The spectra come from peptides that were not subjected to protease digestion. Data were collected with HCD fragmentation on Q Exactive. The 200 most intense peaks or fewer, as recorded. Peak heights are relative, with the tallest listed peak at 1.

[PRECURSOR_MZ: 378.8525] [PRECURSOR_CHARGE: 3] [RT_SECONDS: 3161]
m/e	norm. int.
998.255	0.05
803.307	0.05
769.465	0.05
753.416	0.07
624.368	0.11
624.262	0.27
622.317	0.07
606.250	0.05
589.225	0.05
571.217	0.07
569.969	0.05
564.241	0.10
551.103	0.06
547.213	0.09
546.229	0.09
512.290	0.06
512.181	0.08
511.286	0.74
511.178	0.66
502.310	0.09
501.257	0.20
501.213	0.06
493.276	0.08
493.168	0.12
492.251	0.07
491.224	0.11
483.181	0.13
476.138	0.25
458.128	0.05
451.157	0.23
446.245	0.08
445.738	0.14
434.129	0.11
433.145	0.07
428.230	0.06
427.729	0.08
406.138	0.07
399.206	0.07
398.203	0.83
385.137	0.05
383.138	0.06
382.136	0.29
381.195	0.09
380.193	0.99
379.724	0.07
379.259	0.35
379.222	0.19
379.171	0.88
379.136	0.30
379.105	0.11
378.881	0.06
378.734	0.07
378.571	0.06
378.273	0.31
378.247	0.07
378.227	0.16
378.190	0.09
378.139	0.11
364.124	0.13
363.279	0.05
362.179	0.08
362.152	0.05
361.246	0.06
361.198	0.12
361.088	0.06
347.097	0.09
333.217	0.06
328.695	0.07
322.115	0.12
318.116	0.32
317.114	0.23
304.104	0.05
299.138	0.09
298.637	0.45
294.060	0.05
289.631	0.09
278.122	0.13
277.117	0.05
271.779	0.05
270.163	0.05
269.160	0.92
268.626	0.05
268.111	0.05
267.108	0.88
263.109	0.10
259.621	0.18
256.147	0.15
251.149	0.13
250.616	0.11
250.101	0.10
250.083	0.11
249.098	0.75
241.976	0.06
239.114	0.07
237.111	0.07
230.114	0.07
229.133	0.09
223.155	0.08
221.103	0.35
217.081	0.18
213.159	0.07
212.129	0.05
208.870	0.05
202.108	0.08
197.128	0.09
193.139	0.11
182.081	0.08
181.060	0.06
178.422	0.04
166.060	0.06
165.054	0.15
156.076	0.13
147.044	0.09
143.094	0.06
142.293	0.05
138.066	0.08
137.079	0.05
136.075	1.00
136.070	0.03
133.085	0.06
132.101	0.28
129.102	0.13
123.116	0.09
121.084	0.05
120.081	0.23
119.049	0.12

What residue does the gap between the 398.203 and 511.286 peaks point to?
Here the gap is 113.083, a match for leucine or isoleucine (L/I) with its residue mass of 113.084.

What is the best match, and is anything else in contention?
DEHELLEHL 0.99

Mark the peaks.
132.10: y1, 269.16: y2, 398.20: y3, 511.29: y4, 256.15: y4^2, 624.37: y5, 753.42: y6, 445.74: y7^2, 382.14: b3, 511.18: b4, 624.26: b5, 251.15: y2-H2O, 380.19: y3-H2O, 493.28: y4-H2O, 501.26: y8-H2O^2, 364.12: b3-H2O, 493.17: b4-H2O, 606.25: b5-H2O, 217.08: a2, 483.18: a4, 270.16: y2 13C, 381.20: y3-H2O 13C, 383.14: b3 13C, 399.21: y3 13C, 512.18: b4 13C, 512.29: y4 13C

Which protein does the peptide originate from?
Leucine-rich repeat-containing protein 42 (LRRC42, Q9Y546), residues 187 to 195.

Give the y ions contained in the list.
y1, y2, y3, y4, y5, y6 and y7.

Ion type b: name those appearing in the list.
b3, b4 and b5.

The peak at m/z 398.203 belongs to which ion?
The ion y3 accounts for m/z 398.203: the last 3 residues (EHL), charge 1+.